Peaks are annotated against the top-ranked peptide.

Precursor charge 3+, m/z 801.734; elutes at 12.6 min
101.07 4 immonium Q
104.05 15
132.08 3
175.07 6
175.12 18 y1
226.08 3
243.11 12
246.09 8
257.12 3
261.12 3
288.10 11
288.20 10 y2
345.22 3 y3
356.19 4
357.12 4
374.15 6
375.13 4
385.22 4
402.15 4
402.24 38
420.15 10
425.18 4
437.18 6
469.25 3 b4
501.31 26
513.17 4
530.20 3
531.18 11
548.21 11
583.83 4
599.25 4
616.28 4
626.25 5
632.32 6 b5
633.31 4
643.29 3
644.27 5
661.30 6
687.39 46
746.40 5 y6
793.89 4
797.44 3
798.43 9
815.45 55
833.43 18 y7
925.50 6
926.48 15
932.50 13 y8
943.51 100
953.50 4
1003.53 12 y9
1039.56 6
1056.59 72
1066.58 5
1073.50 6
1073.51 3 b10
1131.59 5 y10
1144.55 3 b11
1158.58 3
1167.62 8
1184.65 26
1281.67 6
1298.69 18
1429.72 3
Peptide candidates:
1. AFLHYPDSAAAQQAVSC(cam)LQGLR, probability 90%
Modifications: carbamidomethylation on C17; Elemental formula: C105H163N31O32S; Intensity explained: 14%; Bond coverage: 12 of 21; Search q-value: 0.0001; Order not fixed by the main ion series: A1-H4, P6-A10, C17-Q19

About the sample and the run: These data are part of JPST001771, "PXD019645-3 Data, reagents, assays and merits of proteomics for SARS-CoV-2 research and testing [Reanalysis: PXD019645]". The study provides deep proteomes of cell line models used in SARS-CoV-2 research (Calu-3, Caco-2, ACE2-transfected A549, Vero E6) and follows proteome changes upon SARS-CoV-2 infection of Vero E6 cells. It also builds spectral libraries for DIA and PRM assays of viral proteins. Recorded for this sample: material: cells. Cleavage enzyme: trypsin. The mass spectrometer used for acquisition was Orbitrap Fusion Lumos.